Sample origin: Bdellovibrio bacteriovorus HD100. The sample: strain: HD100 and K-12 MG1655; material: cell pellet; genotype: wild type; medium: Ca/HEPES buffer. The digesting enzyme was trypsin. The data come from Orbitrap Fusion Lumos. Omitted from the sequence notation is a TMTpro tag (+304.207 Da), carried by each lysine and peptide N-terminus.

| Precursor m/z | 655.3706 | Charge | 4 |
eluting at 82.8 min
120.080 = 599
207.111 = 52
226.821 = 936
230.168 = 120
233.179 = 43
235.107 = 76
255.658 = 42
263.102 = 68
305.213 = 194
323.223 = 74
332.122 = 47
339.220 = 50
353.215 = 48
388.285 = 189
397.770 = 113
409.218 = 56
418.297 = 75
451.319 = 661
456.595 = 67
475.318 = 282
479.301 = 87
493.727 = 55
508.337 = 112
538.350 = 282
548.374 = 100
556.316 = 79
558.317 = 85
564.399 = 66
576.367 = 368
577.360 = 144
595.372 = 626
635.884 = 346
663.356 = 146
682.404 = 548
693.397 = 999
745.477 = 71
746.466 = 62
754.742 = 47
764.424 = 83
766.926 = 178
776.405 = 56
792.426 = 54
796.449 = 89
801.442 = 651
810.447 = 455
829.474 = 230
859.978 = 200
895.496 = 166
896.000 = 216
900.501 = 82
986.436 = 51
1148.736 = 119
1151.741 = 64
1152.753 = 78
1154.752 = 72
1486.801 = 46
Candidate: GLTFDKDFSVAFSGSK - 99%
Modifications: only the fixed ones | Molecular formula: C102[13C]21H191N21[15N]6O34 | Calculated mass: 2617.4573 Da | Precursor mass error: -1.5 ppm | Matched intensity: 71% | Stretches of unproven order: G1-L2, F4-K6
Matched peaks:
120.080 = 599 (immonium F)
207.111 = 52 (FS-CO internal)
226.821 = 936 (unassigned)
230.168 = 120 (unassigned)
233.179 = 43 (unassigned)
235.107 = 76 (FS internal)
255.658 = 42 (unassigned)
263.102 = 68 (FD internal)
305.213 = 194 (whole tag)
323.223 = 74 (unassigned)
332.122 = 47 (unassigned)
339.220 = 50 (unassigned)
353.215 = 48 (unassigned)
388.285 = 189 (unassigned)
397.770 = 113 (unassigned)
409.218 = 56 (unassigned)
418.297 = 75 (unassigned)
451.319 = 661 (y1)
456.595 = 67 (unassigned)
475.318 = 282 (b2)
479.301 = 87 (unassigned)
493.727 = 55 (unassigned)
508.337 = 112 (unassigned)
538.350 = 282 (y2)
548.374 = 100 (a3)
556.316 = 79 (unassigned)
558.317 = 85 (unassigned)
564.399 = 66 (unassigned)
576.367 = 368 (b3)
577.360 = 144 (y3-H2O)
595.372 = 626 (y3)
635.884 = 346 (b6++)
663.356 = 146 (DKD internal)
682.404 = 548 (y4)
693.397 = 999 (b7++)
745.477 = 71 (unassigned)
746.466 = 62 (unassigned)
754.742 = 47 (unassigned)
764.424 = 83 (unassigned)
766.926 = 178 (b8++)
776.405 = 56 (unassigned)
792.426 = 54 (unassigned)
796.449 = 89 (TFDK internal)
801.442 = 651 (b9-H2O++)
810.447 = 455 (b9++)
829.474 = 230 (y5)
859.978 = 200 (b10++)
895.496 = 166 (b11++)
896.000 = 216 (b11++ iso1)
900.501 = 82 (y6)
986.436 = 51 (unassigned)
1148.736 = 119 (unassigned)
1151.741 = 64 (unassigned)
1152.753 = 78 (unassigned)
1154.752 = 72 (unassigned)
1486.801 = 46 (unassigned)